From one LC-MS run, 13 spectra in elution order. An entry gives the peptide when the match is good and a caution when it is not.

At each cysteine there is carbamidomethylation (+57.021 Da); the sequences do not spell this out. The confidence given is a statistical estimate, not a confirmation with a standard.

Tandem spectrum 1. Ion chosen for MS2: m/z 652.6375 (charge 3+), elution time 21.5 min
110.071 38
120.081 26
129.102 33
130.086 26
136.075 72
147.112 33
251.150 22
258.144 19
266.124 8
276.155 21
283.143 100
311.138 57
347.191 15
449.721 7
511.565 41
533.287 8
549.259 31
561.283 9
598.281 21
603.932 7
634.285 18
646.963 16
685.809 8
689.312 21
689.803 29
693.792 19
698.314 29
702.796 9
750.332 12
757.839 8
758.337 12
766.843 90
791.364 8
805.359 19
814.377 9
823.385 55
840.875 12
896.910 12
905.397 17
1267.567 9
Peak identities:
y1 147.112
y2 276.155
y3 347.191
y7^2 449.721
y10 1267.567
y10^2 634.285
y11^2 698.314
y12^2 766.843
y12^3 511.565
y13^2 823.385
y13^3 549.259
y14^2 896.910
y14^3 598.281
b2 311.138
b4 561.283
b12^2 805.359
b13^2 840.875
b14^2 905.397
y1-H2O 129.102
y1-NH3 130.086
y2-H2O 258.144
y11-H2O^2 689.312
y11-NH3^2 689.803
y12-H2O^2 757.839
y12-NH3^2 758.337
y13-H2O^2 814.377
a2 283.143
a4 533.287
p-NH3^3 646.963
internal-LH 251.150
internal-HQ 266.124
imm(H) 110.071
imm(F) 120.081
imm(Y) 136.075
Assignment: YFLHQSH[+15.9949]EEREHAEK - toss-up, 60% / YFLHQSHEEREH[+15.9949]AEK - long shot, 10% / something unlisted - long shot, 30%
Precursor neutral mass: 1954.891 Da

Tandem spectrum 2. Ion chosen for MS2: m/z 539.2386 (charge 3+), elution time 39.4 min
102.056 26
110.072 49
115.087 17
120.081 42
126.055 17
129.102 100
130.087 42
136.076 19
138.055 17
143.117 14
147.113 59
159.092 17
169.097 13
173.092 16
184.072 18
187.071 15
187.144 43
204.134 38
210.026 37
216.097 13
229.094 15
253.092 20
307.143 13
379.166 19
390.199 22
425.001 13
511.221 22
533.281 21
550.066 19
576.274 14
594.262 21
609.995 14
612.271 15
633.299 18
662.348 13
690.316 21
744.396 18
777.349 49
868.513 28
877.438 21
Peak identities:
y1 147.113
y2 204.134
y4 390.199
y5 576.274
y6 633.299
y7 690.316
y8 777.349
y10^2 511.221
b2 229.094
b5 594.262
y1-H2O 129.102
y1-NH3 130.087
imm(E) 102.056
imm(H) 110.072
imm(W) 159.092
Assignment: NNLHDPM[+15.9949]SGGWGEGK as its M+1 isotope - likely, 80% / NNLHDP[+15.9949]MSGGWGEGK as its M+1 isotope - long shot, 20%
Precursor neutral mass: 1614.694 Da (M+1 peak)

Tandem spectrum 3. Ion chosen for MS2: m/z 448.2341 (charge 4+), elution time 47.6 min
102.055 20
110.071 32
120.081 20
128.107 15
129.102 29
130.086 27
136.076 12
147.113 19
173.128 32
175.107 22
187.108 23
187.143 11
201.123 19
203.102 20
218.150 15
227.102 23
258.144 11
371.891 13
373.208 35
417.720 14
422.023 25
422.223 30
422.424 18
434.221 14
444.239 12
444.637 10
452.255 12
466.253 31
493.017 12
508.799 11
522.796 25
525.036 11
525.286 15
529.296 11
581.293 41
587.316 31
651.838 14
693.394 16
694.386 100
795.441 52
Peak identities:
y1 147.113
y3 373.208
y3^2 187.108
b8^2 466.253
b9^2 522.796
b10^2 587.316
b11^2 651.838
y1-H2O 129.102
y1-NH3 130.086
y2-H2O 258.144
imm(E) 102.055
imm(Y) 136.076
Assignment: SGPKERIYLEENPEK as its M+1 isotope - very likely, 90%
Explained intensity: 31%; Precursor neutral mass: 1788.907 Da (M+1 peak); Stretches of unproven order: S1-Y8, P13-E14

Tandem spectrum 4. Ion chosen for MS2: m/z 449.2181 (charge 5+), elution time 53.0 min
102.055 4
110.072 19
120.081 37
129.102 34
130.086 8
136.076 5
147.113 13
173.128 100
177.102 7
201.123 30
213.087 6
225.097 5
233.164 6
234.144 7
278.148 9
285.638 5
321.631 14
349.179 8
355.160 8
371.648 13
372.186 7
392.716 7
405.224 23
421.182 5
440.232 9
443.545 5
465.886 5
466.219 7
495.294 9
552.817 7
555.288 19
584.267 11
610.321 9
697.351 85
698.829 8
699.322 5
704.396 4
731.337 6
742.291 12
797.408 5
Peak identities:
y1 147.113
y2 234.144
y5 555.288
y5^2 278.148
y12^3 465.886
b3 372.186
b5 584.267
b6 731.337
y1-H2O 129.102
y1-NH3 130.086
y3-H2O^2 177.102
b3-NH3 355.160
imm(H) 110.072
imm(F) 120.081
y12^3+i 466.219
Assignment: KDQPDFISHRMDDVPSHSK as its M+3 isotope - very likely, 90%
Explained intensity: 34%; Precursor neutral mass: 2241.054 Da (M+3 peak); Stretches of unproven order: K1-Q3, P4-D5, S8-V14, P15-H17

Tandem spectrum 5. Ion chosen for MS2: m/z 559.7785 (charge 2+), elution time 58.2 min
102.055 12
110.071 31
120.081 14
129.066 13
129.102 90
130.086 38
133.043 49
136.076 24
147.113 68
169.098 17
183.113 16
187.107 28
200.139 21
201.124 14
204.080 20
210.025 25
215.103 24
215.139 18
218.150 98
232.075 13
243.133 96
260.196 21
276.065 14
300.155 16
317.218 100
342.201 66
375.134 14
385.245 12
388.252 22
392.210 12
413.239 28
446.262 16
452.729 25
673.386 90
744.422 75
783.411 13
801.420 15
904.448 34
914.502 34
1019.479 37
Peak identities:
y1 147.113
y2 260.196
y4 388.252
y7 673.386
y8 744.422
y9 904.448
y9^2 452.729
y10 1019.479
b2 215.103
b3 375.134
y1-H2O 129.102
y1-NH3 130.086
a2 187.107
imm(C(cam)) 133.043
Assignment: VDCAN[+0.9840]GIGALK - very likely, 95%
Explained intensity: 45%; Precursor neutral mass: 1117.542 Da; Stretches of unproven order: N5-I7, G8-A9

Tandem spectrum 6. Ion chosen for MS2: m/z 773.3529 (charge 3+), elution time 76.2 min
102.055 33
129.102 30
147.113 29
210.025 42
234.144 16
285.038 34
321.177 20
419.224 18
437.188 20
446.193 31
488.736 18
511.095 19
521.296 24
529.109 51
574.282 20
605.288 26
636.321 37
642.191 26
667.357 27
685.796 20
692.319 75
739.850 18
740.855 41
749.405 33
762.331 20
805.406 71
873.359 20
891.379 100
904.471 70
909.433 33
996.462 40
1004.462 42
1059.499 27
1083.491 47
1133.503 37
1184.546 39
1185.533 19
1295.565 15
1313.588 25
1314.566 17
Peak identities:
y1 147.113
y2 234.144
y3 321.177
y5 521.296
y6 636.321
y7 749.405
y8 909.433
y9 996.462
y10 1083.491
y11 1184.546
y12 1313.588
b7 762.331
b8 891.379
b8^2 446.193
b9 1004.462
b10 1133.503
y1-H2O 129.102
y12-H2O 1295.565
b8-H2O 873.359
b8-H2O^2 437.188
a1 102.055
Assignment: ESSRSSQEIETSSCLDSLSSK as its M+1 isotope - near certain, 99%
Explained intensity: 52%; Precursor neutral mass: 2317.037 Da (M+1 peak); Stretches of unproven order: E1-Q7, S17-L18

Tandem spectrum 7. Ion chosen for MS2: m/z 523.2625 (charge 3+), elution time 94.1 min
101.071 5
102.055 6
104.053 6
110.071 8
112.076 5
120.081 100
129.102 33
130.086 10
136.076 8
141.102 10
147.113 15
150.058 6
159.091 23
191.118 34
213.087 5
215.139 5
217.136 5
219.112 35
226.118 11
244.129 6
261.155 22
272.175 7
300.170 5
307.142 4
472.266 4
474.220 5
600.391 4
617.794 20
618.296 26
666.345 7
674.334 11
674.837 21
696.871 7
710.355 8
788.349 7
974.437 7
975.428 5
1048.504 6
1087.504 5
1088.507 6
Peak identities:
y1 147.113
y2 261.155
y10 1048.504
y11^2 617.794
y12^2 674.334
b2 219.112
y1-H2O 129.102
y1-NH3 130.086
y2-NH3 244.129
a2 191.118
internal-LW-CO 272.175
internal-LW 300.170
imm(F) 120.081
imm(W) 159.091
y11^2+i 618.296
y12^2+i 674.837
Assignment: FALWSGRTPSSDNK as its M+2 isotope - very likely, 90%
Explained intensity: 71%; Precursor neutral mass: 1566.766 Da (M+2 peak); Stretches of unproven order: F1-A2, S5-D12

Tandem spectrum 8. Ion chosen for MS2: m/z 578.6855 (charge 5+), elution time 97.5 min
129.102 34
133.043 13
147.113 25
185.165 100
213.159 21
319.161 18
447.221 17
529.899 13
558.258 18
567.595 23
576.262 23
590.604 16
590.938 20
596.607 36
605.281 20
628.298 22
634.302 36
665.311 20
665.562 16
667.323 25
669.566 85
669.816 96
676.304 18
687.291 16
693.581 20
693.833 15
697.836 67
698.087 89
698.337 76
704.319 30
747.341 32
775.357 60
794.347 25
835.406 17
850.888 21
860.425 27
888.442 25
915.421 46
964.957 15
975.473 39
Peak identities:
y1 147.113
y3 319.161
y4 447.221
y5 576.262
y6 704.319
y7 775.357
y9 975.473
y14^2 835.406
y15^2 915.421
y16^2 964.957
b2 213.159
b17^3 667.323
y1-H2O 129.102
y6-NH3 687.291
a2 185.165
imm(C(cam)) 133.043
Assignment: VLGRFDEAAVCCQRHLSIAQEQGDK as its M+2 isotope - near certain, 99%
Explained intensity: 37%; Precursor neutral mass: 2888.391 Da (M+2 peak); Stretches of unproven order: V1-L2, G3-A9, C12-L16, G23-D24

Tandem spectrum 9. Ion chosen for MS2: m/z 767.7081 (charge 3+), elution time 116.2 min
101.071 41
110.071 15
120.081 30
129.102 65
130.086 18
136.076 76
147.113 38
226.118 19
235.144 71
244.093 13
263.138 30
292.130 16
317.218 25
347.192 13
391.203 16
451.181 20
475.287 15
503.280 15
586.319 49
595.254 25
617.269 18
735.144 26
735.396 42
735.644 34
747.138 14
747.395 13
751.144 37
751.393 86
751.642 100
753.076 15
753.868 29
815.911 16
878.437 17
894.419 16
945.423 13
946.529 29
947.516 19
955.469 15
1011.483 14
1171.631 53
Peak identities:
y1 147.113
y3 347.192
y4 475.287
y11 1171.631
y11^2 586.319
y17^2 955.469
b2 263.138
y1-H2O 129.102
y1-NH3 130.086
y15-NH3^2 815.911
a2 235.144
internal-PQ 226.118
internal-DQ 244.093
internal-YQ 292.130
imm(Q) 101.071
imm(F) 120.081
imm(Y) 136.076
Assignment: VYQFDQSFNPQGSVEVKAEK as its M+1 isotope - likely, 80% / VYQFDQSFN[+0.9840]PQGSVEVKAEK - long shot, 5% / something unlisted - long shot, 15%
Precursor neutral mass: 2300.102 Da (M+1 peak)

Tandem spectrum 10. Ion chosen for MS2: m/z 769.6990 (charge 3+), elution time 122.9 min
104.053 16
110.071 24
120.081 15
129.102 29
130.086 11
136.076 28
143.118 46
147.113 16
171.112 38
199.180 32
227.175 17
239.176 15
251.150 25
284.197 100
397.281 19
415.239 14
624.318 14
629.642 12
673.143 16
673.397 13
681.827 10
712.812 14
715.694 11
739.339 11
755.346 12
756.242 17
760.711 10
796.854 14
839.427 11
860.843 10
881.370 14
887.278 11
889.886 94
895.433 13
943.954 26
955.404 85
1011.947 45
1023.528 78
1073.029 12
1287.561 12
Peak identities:
y1 147.113
y8 1023.528
y10^2 624.318
y11^2 681.827
y12^2 739.339
y13^2 796.854
y15^2 889.886
y16^2 955.404
y17^2 1011.947
b2 171.112
b3 284.197
b4 397.281
y1-H2O 129.102
y1-NH3 130.086
y15-NH3^2 881.370
a2 143.118
internal-II-CO 199.180
internal-II 227.175
internal-IIMG 415.239
imm(M) 104.053
imm(H) 110.071
imm(Y) 136.076
Assignment: GIIIMGEDDDSHPSEMRLYK as its M+1 isotope - near certain, 99%
Explained intensity: 75%; Precursor neutral mass: 2306.075 Da (M+1 peak); Stretches of unproven order: G1-I2, G6-E7, S11-H12, P13-Y19

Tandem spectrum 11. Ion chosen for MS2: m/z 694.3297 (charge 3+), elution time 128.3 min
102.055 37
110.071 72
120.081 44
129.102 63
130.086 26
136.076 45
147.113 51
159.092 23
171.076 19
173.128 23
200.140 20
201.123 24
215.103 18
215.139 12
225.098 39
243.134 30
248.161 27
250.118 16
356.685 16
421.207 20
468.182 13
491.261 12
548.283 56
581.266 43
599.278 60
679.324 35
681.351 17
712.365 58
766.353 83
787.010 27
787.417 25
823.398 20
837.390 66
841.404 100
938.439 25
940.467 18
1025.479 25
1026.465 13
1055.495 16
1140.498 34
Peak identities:
y1 147.113
y2 248.161
y4 491.261
y5 548.283
y6 679.324
y7 766.353
y8 837.390
y9 938.439
y10 1025.479
y11 1140.498
b2 225.098
b6 599.278
b7 712.365
b7^2 356.685
b8 841.404
b8^2 421.207
b9 940.467
b10 1055.495
y1-H2O 129.102
y1-NH3 130.086
b5-H2O 468.182
b6-H2O 581.266
b8-H2O 823.398
internal-SI-CO 173.128
internal-SI 201.123
internal-VD 215.103
internal-LE-CO 215.139
internal-LE 243.134
imm(E) 102.055
imm(H) 110.071
imm(W) 159.092
Assignment: SHSSSILEVDSTASMGGWTK as its M+1 isotope - near certain, 99%
Explained intensity: 84%; Precursor neutral mass: 2079.967 Da (M+1 peak); Stretches of unproven order: S1-H2, S3-I6, G17-W18

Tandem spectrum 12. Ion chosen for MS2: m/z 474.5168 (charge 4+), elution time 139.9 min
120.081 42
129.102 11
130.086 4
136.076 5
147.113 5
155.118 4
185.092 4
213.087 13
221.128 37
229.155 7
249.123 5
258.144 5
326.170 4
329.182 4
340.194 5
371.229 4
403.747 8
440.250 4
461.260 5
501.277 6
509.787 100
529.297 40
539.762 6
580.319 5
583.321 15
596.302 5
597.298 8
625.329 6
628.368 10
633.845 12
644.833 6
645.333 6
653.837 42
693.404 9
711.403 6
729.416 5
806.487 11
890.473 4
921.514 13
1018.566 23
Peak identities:
y1 147.113
y4 580.319
y5 693.404
y6 806.487
y6^2 403.747
y7 921.514
y7^2 461.260
y8 1018.566
y8^2 509.787
y8^3 340.194
y9^2 583.321
y10^2 633.845
b2 258.144
b3 371.229
b5 529.297
b6 628.368
b7 729.416
y1-H2O 129.102
y1-NH3 130.086
y8-NH3^2 501.277
y10-NH3^2 625.329
b4-H2O 440.250
b7-H2O 711.403
internal-PD-CO 185.092
internal-PD 213.087
internal-TF-CO 221.128
internal-TF 249.123
internal-PDI 326.170
imm(F) 120.081
imm(Y) 136.076
Assignment: KELSAVTFPDIIRNYK as its M+1 isotope - near certain, 99%
Explained intensity: 82%; Precursor neutral mass: 1894.038 Da (M+1 peak); Stretches of unproven order: K1-E2, S4-A5, R13-Y15

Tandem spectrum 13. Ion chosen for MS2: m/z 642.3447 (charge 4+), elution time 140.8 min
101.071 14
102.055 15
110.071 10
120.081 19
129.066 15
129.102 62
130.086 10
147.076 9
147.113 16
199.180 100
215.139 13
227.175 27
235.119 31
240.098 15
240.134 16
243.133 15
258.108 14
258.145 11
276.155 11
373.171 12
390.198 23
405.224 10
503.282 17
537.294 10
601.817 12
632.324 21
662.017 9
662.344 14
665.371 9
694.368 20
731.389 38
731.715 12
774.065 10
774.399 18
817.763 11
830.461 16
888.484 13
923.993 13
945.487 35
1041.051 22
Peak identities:
y1 147.113
y2 276.155
y3 390.198
y4 503.282
y5 632.324
y6 731.389
y7 830.461
y8 945.487
y9^2 537.294
y10^2 601.817
y16^2 923.993
y17^3 662.017
y18^2 1041.051
y18^3 694.368
y21^3 817.763
b2 227.175
y1-H2O 129.102
y1-NH3 130.086
y2-H2O 258.145
y3-NH3 373.171
a2 199.180
internal-LE-CO 215.139
internal-PH 235.119
internal-EQ-H2O 240.098
internal-LE 243.133
internal-EQ 258.108
internal-PHAV 405.224
internal-PHAVLF 665.371
imm(Q) 101.071
imm(E) 102.055
imm(H) 110.071
imm(F) 120.081
Assignment: ILEQPHAVLFVDEKDVVEINEK as its M+2 isotope - near certain, 98%
Explained intensity: 86%; Precursor neutral mass: 2565.350 Da (M+2 peak); Stretches of unproven order: E3-Q4, A7-D12

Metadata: The sample was taken from Homo sapiens. Sample conditions: material: brain; extract: sarkosyl-insoluble fraction; clinical group: Parkinson's disease; method: label-free LC-MS/MS, Q Exactive Plus. The proteins had been digested by trypsin. Ion dissociation was performed by HCD.